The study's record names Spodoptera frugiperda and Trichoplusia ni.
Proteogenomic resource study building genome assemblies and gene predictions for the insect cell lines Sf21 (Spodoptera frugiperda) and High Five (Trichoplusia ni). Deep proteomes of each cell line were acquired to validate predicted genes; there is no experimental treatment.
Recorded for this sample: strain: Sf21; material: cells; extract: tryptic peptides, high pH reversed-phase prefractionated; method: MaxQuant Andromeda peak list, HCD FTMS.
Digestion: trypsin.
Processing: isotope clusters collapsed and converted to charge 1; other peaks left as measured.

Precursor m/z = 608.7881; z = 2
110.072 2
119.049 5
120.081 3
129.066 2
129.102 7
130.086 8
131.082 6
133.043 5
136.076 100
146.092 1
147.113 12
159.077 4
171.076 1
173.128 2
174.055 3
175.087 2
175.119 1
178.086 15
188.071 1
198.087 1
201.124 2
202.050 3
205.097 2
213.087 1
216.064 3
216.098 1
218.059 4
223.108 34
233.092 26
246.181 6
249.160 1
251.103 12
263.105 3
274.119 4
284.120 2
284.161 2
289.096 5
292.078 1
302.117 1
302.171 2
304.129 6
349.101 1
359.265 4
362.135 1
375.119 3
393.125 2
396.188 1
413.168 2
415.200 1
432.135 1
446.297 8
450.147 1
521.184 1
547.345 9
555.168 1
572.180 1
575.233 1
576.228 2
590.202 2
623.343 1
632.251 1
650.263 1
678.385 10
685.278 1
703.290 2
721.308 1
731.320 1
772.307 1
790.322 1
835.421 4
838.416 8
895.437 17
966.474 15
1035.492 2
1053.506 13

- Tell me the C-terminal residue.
  Residue: lysine (K).

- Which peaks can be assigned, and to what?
  y1 147.113, y2 246.181, y3 359.265, y4 446.297, y5 547.345, y6 678.385, y7 838.416, y8 895.437, y9 966.474, y10 1053.506, b2 251.103, y1-H2O 129.102, y1-NH3 130.086, y10-H2O 1035.492, b2-H2O 233.092, b3-H2O 304.129, b5-H2O 521.184, a2 223.108, int AG 129.066, int SA-CO 131.082, int SA 159.077, int SL-CO 173.128, int SAG-H2O 198.087, int SL 201.124, int SAG 216.098, int GC(+57.02) 218.059, int TSL-H2O 284.161, int AGC(+57.02) 289.096, int C(+57.02)M 292.078, int TSL 302.171, int GC(+57.02)M 349.101, int C(+57.02)MT 393.125, int GC(+57.02)MT 450.147, imm. C(cam) 133.043, imm. Y 136.076

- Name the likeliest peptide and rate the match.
  YSAGC(+57.02)MTSLVK
Posterior probability: 0.99

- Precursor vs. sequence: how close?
  That is an error of -0.9 ppm, since the calculated m/z is 608.7887.

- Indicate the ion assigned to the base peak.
  At m/z 136.076 the ion is imm. Y, which denotes the immonium ion of tyrosine.

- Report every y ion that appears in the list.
  y1, y2, y3, y4, y5, y6, y7, y8, y9 and y10.

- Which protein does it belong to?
  E3 ubiquitin-protein ligase listerin (LOC126912747, A0A9R0EBW1, Spodoptera frugiperda), residues 454 to 464 (shared; other genes: 1).